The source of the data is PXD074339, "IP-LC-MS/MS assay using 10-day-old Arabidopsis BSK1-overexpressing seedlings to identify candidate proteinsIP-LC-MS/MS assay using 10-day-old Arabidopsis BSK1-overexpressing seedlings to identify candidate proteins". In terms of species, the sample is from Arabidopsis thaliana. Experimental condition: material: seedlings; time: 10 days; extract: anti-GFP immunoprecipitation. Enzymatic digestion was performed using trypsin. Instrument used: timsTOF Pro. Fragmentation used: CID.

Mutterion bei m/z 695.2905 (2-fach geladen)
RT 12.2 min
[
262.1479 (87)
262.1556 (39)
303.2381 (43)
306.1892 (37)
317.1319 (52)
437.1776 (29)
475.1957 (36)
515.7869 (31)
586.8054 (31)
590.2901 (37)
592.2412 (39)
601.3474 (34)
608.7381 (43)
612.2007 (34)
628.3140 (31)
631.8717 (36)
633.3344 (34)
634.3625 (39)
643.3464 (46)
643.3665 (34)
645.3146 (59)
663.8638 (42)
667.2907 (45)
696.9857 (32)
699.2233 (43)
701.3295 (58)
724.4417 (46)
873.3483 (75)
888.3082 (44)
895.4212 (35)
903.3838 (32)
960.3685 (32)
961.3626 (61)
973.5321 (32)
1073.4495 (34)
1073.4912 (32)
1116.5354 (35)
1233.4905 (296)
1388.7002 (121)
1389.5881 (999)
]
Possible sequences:
#1 GVC[+57.0215]LSHEDDDSR 90%
Modified residues: carbamidomethylation on C3; Error: +2.7 ppm; Intensity explained: 56%; Bond coverage: 5 of 11; Neutral mass: 1388.566 Da; Residues the ladder does not order: G1-V2, H6-D10, S11-R12
Fragment matches:
262.1479  y2
873.3483  y7
437.1776  y7(2+)
960.3685  y8
1073.4495  y9
1233.4905  y10
317.1319  b3
608.7381  y10-17(2+)
1389.5881  precursor